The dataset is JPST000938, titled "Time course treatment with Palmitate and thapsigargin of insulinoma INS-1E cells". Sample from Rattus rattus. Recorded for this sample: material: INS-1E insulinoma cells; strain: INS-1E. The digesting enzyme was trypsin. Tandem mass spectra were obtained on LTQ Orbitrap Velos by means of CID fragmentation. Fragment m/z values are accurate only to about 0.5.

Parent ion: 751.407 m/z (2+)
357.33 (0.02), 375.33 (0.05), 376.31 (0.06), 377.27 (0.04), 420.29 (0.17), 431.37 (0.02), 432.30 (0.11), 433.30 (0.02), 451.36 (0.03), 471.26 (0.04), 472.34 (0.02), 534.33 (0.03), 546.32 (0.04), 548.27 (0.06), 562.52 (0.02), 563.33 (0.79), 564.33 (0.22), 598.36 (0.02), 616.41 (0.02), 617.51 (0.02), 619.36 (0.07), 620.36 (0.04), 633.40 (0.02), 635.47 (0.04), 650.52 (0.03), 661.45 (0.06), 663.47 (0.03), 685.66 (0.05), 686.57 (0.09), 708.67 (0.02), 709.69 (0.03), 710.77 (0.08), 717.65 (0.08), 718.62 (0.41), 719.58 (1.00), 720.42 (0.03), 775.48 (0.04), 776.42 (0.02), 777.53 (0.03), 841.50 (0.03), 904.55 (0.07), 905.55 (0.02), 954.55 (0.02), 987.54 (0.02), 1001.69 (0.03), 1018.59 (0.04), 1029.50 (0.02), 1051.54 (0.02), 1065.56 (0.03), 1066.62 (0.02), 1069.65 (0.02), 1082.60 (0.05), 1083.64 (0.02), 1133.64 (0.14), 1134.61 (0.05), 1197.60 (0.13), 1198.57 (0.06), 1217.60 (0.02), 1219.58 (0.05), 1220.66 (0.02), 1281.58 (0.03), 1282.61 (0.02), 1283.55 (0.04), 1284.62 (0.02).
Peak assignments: 451.36 = y1+ +K(+304.21) | 598.36 = y2+ +M(+15.99) | 841.50 = y4+ +NE | 954.55 = y5+ +L | 1082.60 = y6+ +Q | 420.29 = b1+ +(+304.21)-D | 548.27 = b2+ +Q | 661.45 = b3+ +L | 775.48 = b4+ +N | 904.55 = b5+ +E | 1051.54 = b6+ +M(+15.99) | 1065.56 = y6-NH3+ | 633.40 = a3+ | 776.42 = b4+ M+1 | 905.55 = b5+ M+1 | 1066.62 = y6-NH3+ M+1 | 1083.64 = y6+ M+1
Potential peptides:
- (+304.21)-DQLNEM(+15.99)K(+304.21) 90%
Modified residues: an iTRAQ 8-plex tag on the N-terminus, oxidation on M6 and an iTRAQ 8-plex tag on K7; Elemental formula: C49[13C]14H108N16[15N]2O21S; Monoisotopic mass: 1500.8068 Da; Matched intensity: 14%; Cleavages seen: 6 of 6; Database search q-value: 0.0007; Protein match: Microtubule-actin cross-linking factor 1 (Macf1, D3ZHV2); Location: 4193-4199; Order taken from the database: none